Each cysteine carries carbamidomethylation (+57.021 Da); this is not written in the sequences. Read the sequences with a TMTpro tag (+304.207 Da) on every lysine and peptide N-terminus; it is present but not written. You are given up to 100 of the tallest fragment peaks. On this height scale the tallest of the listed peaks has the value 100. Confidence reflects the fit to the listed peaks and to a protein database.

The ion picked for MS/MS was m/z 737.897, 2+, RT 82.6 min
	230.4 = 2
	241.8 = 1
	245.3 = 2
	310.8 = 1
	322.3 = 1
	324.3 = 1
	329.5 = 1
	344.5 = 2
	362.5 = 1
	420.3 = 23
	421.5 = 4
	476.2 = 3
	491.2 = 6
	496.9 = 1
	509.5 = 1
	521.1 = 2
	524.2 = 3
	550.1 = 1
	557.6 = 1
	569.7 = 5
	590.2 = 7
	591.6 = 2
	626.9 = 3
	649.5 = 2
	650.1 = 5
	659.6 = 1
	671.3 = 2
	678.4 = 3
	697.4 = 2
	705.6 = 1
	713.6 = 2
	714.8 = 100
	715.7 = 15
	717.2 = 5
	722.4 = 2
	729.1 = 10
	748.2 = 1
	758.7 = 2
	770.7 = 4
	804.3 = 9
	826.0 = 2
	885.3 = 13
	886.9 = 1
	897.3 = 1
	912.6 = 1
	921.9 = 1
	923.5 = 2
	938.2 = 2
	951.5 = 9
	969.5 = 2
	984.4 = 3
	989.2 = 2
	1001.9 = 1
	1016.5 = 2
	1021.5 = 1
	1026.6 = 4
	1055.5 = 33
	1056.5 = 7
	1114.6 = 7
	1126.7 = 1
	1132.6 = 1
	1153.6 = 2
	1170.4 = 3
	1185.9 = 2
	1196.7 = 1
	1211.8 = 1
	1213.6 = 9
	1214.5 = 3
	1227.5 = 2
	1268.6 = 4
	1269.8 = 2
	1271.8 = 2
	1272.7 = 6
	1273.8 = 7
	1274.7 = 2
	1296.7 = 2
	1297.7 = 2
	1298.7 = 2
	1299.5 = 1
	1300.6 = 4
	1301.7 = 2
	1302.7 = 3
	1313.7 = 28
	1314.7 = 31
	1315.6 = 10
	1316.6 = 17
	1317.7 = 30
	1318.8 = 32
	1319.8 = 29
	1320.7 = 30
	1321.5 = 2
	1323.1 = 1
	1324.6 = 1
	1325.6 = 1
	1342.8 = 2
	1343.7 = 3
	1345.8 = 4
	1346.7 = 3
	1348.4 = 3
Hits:
1. DAVS[+27.9949]VFYVSR | 0.90
Intensity explained: 25%; Backbone bonds with an ion: 8 of 9; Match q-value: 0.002; Protein's organism: Mus musculus; Measured neutral mass: 1473.779 Da; Order taken from the database: S4-V5
Annotated peaks:
* 524.2 = y4
* 885.3 = y7
* 984.4 = y8
* 1055.5 = y9
* 420.3 = b1
* 491.2 = b2
* 590.2 = b3
* 804.3 = b5
* 951.5 = b6
* 1114.6 = b7
* 1213.6 = b8
* 1300.6 = b9
* 923.5 = a6
* 729.1 = parent-H2O^2+
* 421.5 = b1 iso1
* 1056.5 = y9 iso1
* 1214.5 = b8 iso1
* 1301.7 = b9 iso1

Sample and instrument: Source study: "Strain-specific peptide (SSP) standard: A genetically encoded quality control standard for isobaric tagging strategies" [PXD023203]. The sample comes from Mus musculus. Conditions of this sample: material: liver; mixed channels: liver from 8 mouse strains (129S1/SvImJ, A/J, C57BL/6J, CAST/EiJ, NOD/ShiLtJ, NZO/HlLtJ, PWK/PhJ, WSB/EiJ). Digestion was done with trypsin. The measurements used Orbitrap Eclipse as the mass spectrometer and CID for fragmentation. Fragment m/z values are accurate only to about 0.5.